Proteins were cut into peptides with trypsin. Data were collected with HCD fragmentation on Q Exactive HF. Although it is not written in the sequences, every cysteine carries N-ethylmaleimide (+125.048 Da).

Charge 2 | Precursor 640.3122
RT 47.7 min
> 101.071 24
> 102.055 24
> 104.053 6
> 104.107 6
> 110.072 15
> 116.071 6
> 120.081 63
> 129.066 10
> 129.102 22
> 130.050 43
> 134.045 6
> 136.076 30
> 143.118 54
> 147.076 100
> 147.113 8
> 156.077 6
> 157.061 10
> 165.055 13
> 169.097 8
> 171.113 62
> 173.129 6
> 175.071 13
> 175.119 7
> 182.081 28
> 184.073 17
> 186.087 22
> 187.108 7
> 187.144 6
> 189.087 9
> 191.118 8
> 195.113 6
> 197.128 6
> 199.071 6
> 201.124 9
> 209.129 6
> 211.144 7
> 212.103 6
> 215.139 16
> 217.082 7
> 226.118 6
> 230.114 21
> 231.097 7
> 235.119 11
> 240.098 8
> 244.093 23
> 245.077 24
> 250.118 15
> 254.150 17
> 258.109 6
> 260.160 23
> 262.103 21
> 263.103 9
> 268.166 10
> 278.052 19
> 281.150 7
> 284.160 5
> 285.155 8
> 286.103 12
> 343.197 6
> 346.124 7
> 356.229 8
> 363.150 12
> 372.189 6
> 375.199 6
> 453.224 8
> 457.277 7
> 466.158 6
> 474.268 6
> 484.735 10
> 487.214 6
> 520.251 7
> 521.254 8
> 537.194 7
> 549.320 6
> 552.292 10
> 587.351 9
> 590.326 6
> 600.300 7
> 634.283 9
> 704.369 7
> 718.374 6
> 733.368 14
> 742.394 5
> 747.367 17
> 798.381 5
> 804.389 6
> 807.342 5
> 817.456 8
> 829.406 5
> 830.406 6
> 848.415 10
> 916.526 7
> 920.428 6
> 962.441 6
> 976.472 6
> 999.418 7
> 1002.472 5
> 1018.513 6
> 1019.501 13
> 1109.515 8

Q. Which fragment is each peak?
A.
- y_1 +D, 134.045
- y_2 +Q, 262.103
- y_3 +T, 363.150
- y_5 +K(+114.04)L, 718.374
- y_7 +DE, 962.441
- y_8 +F, 1109.515
- b_2 +VA, 171.113
- b_6, 804.389
- b_8 +LT, 1018.513
- y_2-H2O, 244.093
- y_2-NH3, 245.077
- y_3-NH3, 346.124
- y_6-H2O, 829.406
- a_2, 143.118
- int LTQ, 343.197
- int K(+114.04)LT, 457.277
- int DEK(+114.04), 487.214
- int DEK(+114.04)L, 600.300
- int FDEK(+114.04), 634.283
- immonium Q, 101.071
- immonium E, 102.055
- immonium F, 120.081
- y_6-H2O M+1, 830.406

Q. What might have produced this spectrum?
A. VAFDEK(+114.04)LTQD
Posterior probability: 0.99

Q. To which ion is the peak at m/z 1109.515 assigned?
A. The peak at m/z 1109.515 comes from y_8, that is, the last 8 residues (FDEKLTQD), charge 1+.

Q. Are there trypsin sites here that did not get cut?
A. It has none.

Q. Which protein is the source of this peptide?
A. Protein disulfide-isomerase 2 (pdi-2, Q17770), residues 210 to 219.